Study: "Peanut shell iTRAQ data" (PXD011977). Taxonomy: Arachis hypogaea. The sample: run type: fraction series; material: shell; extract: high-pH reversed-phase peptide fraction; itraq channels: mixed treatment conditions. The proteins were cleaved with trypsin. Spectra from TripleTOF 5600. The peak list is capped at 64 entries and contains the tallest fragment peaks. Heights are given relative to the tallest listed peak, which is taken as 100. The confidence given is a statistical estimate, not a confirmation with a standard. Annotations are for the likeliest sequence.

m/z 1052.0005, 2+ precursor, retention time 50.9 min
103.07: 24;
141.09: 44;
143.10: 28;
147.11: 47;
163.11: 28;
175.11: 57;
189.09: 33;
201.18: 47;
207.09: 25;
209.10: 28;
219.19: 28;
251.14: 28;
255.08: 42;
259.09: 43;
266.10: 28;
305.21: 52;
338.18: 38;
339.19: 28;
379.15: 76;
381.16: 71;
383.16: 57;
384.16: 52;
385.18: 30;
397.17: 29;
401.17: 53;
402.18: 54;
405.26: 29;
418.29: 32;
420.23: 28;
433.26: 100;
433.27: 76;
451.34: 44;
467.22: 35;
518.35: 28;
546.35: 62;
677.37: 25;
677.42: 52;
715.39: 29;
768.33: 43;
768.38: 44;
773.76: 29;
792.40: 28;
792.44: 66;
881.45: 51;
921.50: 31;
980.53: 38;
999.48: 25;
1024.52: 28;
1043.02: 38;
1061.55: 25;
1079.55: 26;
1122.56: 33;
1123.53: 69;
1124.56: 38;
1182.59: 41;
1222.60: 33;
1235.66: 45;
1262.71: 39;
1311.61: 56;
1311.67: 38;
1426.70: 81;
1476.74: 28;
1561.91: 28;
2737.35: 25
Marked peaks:
mz,ion
338.18,y2
433.27,b1
467.22,y3
518.35,a2
546.35,b2
768.33,y6
792.44,b4
881.45,y7
1043.02,p-H2O²⁺
1123.53,b7
1182.59,y10
1222.60,b8
1311.61,y11
Plausible peptides:
1) [+304.2054]-QLMDEMAVIATEEYR (prob. 99%)
PTMs: an iTRAQ 8-plex tag on the N-terminus
Chemical formula: C83[13C]7H147N22[15N]O30S2
Error: -22.2 ppm
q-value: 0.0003
Observed mass: 2101.986 Da